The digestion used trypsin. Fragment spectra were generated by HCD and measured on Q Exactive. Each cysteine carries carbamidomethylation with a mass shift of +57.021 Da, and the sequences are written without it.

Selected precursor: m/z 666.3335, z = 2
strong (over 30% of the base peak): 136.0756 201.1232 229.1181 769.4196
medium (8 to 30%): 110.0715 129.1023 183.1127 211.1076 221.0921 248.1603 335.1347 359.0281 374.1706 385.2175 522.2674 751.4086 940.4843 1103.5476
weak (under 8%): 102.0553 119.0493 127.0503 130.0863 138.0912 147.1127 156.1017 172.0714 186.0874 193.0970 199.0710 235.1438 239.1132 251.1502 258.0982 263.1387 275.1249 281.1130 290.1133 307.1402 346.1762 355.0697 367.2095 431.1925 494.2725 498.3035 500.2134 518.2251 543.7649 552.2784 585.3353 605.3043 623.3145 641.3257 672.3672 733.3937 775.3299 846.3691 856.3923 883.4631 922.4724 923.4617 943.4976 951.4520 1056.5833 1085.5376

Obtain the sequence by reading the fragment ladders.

The 2+ precursor ion, m/z 666.3335, has neutral mass 1330.652 Da.

y series read C-terminus first; origin at water plus a proton (19.018):
y1 147.1127: +128.0949 = K
y2 248.1603: +101.0476 = T
y3 385.2175: +137.0572 = H
y4 498.3035: +113.0860 = L/I
y5 585.3353: +87.0318 = S
y6 672.3672: +87.0319 = S
y7 769.4196: +97.0524 = P
y8 883.4631: +114.0435 = N
y9 940.4843: +57.0212 = G
y10 1103.5476: +163.0633 = Y
From the end of the y ladder to the whole peptide (MH+): 228.11 = a gap, perhaps D + L/I, or E + V, or M + P

So far the sequence reads [228.11]YGNPSSLHTK, with masses in place of the unread parts. L stands for leucine or isoleucine, which have the same mass.

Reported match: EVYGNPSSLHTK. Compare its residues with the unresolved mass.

EV weighs 228.111, for the gap of 228.11.
Calculated mass 1330.652 Da; observed 1330.652 Da.

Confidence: very strong, 99%
Labelled peaks: a1 at 102.0553; Imm-H at 110.0715; y1-H2O at 129.1023; y1-NH3 at 130.0863; Imm-Y at 136.0756; y1 at 147.1127; int GN at 172.0714; int YG-CO at 193.0970; a2 at 201.1232; b2-H2O at 211.1076; int YG at 221.0921; b2 at 229.1181; int VY-CO at 235.1438; int HT at 239.1132; y2 at 248.1603; int LH at 251.1502; int VY at 263.1387; int YGN at 335.1347; y3-H2O at 367.2095; b3-H2O at 374.1706; y3 at 385.2175; b4-H2O at 431.1925; y4 at 498.3035; int PSSLH at 522.2674; y10-NH3²⁺ at 543.7649; y10²⁺ at 552.2784; y5 at 585.3353; int PSSLHT at 623.3145; y6 at 672.3672; y7-H2O at 751.4086; y7 at 769.4196; y8 at 883.4631; y9-H2O at 922.4724; y9-NH3 at 923.4617; y9 at 940.4843; y10-H2O at 1085.5376; y10 at 1103.5476